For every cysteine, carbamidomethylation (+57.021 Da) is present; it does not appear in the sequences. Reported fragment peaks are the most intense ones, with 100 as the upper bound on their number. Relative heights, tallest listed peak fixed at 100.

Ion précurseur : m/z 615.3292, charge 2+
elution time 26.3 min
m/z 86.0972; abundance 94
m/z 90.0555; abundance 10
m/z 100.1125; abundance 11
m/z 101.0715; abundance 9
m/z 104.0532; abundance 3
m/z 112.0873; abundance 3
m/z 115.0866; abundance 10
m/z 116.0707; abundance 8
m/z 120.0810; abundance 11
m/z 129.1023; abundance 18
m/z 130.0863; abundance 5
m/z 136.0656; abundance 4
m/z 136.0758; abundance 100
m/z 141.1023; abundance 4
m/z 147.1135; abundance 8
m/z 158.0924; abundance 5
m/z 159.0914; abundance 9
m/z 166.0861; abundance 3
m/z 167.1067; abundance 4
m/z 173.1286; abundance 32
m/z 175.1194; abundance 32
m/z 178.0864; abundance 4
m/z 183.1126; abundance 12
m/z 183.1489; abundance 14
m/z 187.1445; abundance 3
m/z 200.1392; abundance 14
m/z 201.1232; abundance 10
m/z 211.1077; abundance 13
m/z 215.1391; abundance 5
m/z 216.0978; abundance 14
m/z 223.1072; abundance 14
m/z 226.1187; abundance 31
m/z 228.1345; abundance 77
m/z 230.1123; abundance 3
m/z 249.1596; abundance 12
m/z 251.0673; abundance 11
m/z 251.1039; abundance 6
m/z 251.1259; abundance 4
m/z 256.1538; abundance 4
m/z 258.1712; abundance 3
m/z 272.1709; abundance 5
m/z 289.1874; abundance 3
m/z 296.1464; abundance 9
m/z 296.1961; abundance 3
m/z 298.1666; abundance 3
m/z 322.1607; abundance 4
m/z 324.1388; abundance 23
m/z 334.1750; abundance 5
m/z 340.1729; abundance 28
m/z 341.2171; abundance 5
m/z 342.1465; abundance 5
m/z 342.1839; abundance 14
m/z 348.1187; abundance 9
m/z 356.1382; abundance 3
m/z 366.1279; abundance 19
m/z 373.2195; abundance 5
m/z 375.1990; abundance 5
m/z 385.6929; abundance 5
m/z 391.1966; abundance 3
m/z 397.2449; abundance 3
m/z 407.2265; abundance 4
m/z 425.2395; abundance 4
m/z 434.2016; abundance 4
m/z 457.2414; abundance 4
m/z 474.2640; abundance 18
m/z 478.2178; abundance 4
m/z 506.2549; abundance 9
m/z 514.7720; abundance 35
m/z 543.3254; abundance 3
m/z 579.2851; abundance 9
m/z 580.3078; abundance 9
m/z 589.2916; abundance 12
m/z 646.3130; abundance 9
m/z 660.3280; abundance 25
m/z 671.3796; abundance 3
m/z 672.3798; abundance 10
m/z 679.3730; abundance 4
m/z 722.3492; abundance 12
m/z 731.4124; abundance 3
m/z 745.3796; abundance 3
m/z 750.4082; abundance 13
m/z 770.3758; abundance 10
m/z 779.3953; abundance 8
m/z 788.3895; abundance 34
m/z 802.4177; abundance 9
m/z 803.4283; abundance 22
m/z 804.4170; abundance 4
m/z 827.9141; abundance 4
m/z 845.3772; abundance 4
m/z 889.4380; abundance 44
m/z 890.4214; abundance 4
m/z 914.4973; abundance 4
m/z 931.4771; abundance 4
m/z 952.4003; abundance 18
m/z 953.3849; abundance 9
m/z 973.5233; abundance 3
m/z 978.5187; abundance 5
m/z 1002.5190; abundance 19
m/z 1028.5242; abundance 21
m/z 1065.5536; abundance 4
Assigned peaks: 175.1194 (y_1 +R) | 375.1990 (y_3 +AE) | 474.2640 (y_4 +V) | 589.2916 (y_5 +D) | 660.3280 (y_6 +A) | 788.3895 (y_7 +Q) | 889.4380 (y_8 +T) | 1002.5190 (y_9 +L) | 228.1345 (b_2 +LN) | 341.2171 (b_3 +L) | 158.0924 (y_1-NH3) | 457.2414 (y_4-NH3) | 322.1607 (y_6-NH3++) | 770.3758 (y_7-H2O) | 385.6929 (y_7-H2O++) | 211.1077 (b_2-NH3) | 425.2395 (b_4-NH3) | 200.1392 (a_2) | 86.0972 (imm L/I) | 101.0715 (imm Q) | 112.0873 (imm R-NH3)
Potential peptides:
1) LNLTQADVAER, secure, 99%
Calculated mass: 1228.6412 Da; Mass error: +2.2 ppm; Share of listed intensity explained: 36%; Observed mass: 1228.644 Da; Order not fixed by the main ion series: L1-N2, A9-E10
Another precursor seems to contribute: YSDLAVYQAAK [z=2] - 147.1135 (y_1) | 251.1039 (b_2) | 289.1874 (y_3) | 366.1279 (b_3) | 580.3078 (y_5) | 679.3730 (y_6) | 750.4082 (y_7) | 978.5187 (y_9) | 1065.5536 (y_10)

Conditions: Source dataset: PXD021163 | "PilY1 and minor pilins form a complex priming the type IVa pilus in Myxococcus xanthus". organism=Myxococcus xanthus DK 1622. Experimental condition: strain: DK1622 derivative. Digestion enzyme: trypsin. Instrument | Q Exactive.